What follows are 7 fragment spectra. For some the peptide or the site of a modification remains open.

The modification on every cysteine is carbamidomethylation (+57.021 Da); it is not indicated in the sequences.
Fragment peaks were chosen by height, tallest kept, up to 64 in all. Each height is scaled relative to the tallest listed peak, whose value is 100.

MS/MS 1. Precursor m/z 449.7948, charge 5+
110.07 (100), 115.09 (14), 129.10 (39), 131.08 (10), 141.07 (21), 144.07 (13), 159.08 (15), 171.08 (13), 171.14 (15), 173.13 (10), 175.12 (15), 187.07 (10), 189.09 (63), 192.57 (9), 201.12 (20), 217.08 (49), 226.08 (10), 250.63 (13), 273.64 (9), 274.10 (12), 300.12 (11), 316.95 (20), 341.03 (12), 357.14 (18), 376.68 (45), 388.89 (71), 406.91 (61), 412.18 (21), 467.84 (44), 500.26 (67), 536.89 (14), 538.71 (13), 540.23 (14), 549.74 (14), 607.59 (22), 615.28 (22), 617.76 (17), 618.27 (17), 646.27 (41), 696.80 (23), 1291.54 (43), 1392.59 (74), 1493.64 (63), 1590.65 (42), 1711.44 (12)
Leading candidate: TGDDFSHSQQSTGSATNGEYR
Certainty: 30%
Other possibilities: another sequence or form [70%]
Fragment ions: Imm-H (110.07) | a2 (131.08) | b2-H2O (141.07) | b2 (159.08) | y1 (175.12) | b3 (274.10) | b12++ (646.27) | b12 (1291.54) | b16-NH3 (1590.65)

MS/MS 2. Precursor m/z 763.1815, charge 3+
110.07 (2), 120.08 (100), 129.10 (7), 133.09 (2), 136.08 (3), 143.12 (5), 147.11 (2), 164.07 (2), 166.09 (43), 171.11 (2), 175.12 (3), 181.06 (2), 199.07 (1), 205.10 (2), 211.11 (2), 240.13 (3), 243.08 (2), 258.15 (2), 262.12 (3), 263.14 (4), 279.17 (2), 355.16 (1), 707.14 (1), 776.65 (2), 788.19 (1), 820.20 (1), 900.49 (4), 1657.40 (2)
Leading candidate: unassigned

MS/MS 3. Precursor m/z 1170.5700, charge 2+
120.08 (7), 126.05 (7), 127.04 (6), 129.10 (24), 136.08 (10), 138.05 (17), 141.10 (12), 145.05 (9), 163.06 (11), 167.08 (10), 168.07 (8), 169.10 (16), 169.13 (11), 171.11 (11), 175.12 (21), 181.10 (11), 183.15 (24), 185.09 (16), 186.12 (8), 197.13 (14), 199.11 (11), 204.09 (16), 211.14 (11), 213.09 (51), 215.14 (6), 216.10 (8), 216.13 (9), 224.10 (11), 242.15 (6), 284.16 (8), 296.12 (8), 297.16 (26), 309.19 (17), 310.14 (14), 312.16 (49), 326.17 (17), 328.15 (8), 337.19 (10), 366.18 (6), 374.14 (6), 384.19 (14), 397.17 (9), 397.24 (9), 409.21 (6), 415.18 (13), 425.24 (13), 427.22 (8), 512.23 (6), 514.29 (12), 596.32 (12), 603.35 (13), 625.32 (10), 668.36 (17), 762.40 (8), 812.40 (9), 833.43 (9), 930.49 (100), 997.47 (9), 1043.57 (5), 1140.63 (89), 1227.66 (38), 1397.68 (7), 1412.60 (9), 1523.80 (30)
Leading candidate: unknown

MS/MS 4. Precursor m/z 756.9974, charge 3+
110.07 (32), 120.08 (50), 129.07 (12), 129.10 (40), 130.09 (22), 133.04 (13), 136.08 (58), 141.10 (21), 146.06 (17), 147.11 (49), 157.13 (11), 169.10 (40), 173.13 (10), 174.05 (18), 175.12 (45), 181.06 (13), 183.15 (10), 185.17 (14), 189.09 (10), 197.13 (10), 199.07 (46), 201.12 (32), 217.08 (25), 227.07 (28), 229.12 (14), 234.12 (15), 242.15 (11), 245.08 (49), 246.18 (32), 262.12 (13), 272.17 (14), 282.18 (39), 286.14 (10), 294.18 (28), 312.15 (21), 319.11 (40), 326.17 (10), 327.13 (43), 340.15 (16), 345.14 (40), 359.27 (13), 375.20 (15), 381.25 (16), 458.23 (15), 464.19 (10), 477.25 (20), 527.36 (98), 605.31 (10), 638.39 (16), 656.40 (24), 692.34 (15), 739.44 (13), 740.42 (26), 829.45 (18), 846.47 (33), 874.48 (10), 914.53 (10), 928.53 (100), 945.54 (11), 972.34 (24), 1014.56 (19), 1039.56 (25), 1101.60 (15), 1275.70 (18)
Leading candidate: unidentified

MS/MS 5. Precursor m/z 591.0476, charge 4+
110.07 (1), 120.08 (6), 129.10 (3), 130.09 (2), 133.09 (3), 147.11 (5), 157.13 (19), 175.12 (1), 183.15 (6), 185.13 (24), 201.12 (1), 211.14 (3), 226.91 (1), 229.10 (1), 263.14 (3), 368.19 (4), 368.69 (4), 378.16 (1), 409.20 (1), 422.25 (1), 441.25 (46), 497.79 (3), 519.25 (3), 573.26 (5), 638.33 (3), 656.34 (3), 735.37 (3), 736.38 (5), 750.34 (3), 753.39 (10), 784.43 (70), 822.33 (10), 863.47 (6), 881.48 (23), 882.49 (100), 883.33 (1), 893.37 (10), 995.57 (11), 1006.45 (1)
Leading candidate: not identified

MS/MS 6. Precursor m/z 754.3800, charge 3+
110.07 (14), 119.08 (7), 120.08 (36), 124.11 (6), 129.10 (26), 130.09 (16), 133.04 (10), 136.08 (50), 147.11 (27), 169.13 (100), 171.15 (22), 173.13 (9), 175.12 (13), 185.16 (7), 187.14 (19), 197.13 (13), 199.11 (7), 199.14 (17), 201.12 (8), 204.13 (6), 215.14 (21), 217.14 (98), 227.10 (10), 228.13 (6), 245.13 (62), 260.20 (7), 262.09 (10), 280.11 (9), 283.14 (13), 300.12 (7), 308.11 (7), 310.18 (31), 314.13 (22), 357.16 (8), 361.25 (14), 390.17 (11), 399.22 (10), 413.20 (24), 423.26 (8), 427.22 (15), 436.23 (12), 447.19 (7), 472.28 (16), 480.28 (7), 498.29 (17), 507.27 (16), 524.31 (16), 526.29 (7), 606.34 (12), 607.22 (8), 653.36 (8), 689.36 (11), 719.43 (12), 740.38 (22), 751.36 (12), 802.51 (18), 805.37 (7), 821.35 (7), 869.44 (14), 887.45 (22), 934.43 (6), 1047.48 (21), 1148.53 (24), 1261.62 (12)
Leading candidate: no reliable match

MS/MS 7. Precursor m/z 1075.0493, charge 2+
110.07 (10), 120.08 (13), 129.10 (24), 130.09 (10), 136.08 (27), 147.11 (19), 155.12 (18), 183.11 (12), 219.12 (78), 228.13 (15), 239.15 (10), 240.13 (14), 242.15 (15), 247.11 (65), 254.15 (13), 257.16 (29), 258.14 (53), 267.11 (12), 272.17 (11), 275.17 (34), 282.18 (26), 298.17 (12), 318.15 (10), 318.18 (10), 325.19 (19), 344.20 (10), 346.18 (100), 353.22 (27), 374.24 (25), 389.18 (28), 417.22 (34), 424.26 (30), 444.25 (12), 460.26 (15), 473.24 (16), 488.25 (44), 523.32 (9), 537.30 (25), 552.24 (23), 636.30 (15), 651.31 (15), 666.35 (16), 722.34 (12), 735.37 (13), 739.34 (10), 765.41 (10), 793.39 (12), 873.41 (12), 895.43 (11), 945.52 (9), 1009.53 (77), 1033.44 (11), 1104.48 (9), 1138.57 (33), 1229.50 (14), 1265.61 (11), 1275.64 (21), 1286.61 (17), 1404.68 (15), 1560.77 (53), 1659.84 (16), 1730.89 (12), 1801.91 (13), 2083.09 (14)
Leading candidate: unidentified

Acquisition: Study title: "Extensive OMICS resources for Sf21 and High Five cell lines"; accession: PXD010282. Species in the dataset: Spodoptera frugiperda and Trichoplusia ni. Proteins were subjected to digestion with trypsin. Fragments with a clear isotope pattern were recalculated as singly charged ions.